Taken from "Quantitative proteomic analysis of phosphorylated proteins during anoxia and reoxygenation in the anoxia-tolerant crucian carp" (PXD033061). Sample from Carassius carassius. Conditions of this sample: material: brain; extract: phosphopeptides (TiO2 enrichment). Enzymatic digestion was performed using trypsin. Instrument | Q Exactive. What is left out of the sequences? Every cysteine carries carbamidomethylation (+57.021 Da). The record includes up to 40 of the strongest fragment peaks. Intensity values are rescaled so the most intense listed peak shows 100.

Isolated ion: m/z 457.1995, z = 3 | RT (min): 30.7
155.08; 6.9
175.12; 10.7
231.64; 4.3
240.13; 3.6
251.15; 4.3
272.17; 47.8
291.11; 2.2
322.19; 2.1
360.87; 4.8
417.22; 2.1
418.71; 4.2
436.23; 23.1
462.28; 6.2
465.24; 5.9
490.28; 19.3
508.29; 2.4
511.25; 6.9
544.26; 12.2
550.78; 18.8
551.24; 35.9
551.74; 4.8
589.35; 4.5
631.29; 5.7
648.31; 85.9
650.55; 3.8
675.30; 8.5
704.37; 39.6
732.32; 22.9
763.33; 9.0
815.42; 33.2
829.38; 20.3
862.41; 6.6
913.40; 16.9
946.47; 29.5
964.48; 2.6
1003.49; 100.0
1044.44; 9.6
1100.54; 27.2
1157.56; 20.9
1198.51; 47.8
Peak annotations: 175.12 (y1), 272.17 (y2), 913.40 (y8), 1044.44 (y9), 1198.51 (y11), 815.42 (y8-H3PO4), 946.47 (y9-H3PO4), 1003.49 (y10-H3PO4), 1100.54 (y11-H3PO4), 550.78 (y11-H3PO4(2+)), 1157.56 (y12-H3PO4), 155.08 (internal GP)
Best hit: GGGPGMGGGRFS(+79.97)PR, 99%
Molecular formula: C53H85N20O19PS
Calculated monoisotopic mass: 1368.5758 Da
Mass error: +0.6 ppm
Share of listed intensity explained: 51%
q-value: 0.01
Protein: Serine/arginine-rich splicing factor 5 (srsf5a, A0A6P6L4M7)
Measured neutral mass: 1368.577 Da